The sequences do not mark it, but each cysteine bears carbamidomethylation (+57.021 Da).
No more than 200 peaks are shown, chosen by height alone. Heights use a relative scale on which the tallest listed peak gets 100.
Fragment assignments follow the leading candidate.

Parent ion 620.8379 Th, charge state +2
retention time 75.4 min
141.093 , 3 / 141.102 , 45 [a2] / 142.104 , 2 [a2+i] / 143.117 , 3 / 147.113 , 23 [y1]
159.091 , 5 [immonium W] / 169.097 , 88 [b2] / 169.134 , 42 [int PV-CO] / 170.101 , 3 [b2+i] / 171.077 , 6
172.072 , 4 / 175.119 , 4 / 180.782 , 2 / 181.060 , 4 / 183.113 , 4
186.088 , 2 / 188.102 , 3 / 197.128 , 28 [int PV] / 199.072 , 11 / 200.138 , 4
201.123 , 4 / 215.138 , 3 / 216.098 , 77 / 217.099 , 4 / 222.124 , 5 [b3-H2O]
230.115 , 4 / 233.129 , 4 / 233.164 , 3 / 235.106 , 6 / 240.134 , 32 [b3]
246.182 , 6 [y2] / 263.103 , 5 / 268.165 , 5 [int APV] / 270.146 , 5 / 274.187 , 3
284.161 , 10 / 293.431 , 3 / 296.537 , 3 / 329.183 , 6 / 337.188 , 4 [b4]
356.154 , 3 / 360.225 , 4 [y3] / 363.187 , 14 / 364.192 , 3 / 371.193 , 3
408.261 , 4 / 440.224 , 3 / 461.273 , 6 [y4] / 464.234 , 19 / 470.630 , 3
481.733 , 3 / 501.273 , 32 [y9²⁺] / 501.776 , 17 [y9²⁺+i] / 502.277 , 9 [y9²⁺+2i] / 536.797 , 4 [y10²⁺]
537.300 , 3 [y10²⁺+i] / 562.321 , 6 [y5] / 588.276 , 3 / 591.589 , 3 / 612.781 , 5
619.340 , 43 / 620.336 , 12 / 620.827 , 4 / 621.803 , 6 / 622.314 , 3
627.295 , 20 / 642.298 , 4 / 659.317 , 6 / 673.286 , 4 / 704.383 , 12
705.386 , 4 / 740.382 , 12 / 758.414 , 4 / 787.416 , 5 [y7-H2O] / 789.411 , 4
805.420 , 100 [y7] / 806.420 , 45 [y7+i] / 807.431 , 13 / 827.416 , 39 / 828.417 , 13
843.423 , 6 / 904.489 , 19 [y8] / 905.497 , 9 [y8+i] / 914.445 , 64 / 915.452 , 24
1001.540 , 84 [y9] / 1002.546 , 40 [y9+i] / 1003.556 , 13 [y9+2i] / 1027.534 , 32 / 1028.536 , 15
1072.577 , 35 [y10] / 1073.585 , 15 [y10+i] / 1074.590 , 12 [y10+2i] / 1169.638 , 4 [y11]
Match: APAPVWGTTNVK
Chance of being right: 99%
Could also be: none in contention
Chemical formula: C57H89N15O16
Precursor error: +0.1 ppm
Matched intensity: 55%
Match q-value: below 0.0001
Protein match: GTPase Der (der, A0A1Z3N8K0)
Organism: Bdellovibrio bacteriovorus
Order taken from the database: W6-G7
Probably co-isolated: TNLSSLYTSEK/2 at m/z 621.81, with b2 216.098, b3 329.183, y3 363.187, y4 464.234, y5 627.295, y6 740.382, y7 827.416, y8 914.445, y9 1027.534

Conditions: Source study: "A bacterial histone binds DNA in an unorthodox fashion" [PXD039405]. The sample: organism: Bdellovibrio bacteriovorus; material: cells; extract: whole cell extract; method: Q Exactive, HCD, 120 min gradient. Proteolysis was carried out with trypsin. MS/MS fragmentation: HCD.